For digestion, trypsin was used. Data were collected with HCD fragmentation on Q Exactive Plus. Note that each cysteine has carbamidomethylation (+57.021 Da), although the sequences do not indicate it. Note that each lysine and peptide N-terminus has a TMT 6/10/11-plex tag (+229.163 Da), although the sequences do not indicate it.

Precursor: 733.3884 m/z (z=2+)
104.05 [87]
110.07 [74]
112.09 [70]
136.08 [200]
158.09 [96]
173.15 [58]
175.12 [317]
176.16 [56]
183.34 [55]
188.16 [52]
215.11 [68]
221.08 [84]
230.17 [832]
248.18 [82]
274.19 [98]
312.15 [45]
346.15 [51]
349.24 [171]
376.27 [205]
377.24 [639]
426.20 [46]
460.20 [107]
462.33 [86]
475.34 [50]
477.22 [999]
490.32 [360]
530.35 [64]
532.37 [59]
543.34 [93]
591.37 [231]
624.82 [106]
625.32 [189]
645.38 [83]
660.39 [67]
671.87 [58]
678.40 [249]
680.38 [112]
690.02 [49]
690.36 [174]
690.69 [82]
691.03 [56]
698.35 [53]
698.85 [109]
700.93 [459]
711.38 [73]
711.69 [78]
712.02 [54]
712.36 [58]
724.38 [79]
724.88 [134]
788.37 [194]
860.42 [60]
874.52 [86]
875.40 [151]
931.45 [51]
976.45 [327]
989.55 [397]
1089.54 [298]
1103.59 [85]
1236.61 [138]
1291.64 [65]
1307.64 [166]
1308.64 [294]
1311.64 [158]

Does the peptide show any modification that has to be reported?
No reportable modification.

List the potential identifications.
1. FITSPVDNMGR (0.99)

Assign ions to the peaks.
M immonium 104.05, R-NH3 immonium 112.09, y1-NH3 158.09, y1 175.12, y2-NH3 215.11, intact tag 230.17, int. PVD 312.15, y3-NH3 346.15, a1 349.24, b1 377.24, int. PVDN 426.20, y4-NH3 460.20, a2 462.33, y4 477.22, b2 490.32, b3 591.37, b4-H2O 660.39, b4 678.40, precursor-H2O^2 724.38, precursor-H2O^2 iso1 724.88, y7 788.37, b6 874.52, y8 875.40, y9 976.45, b7 989.55, y10 1089.54, b8 1103.59, b10 1291.64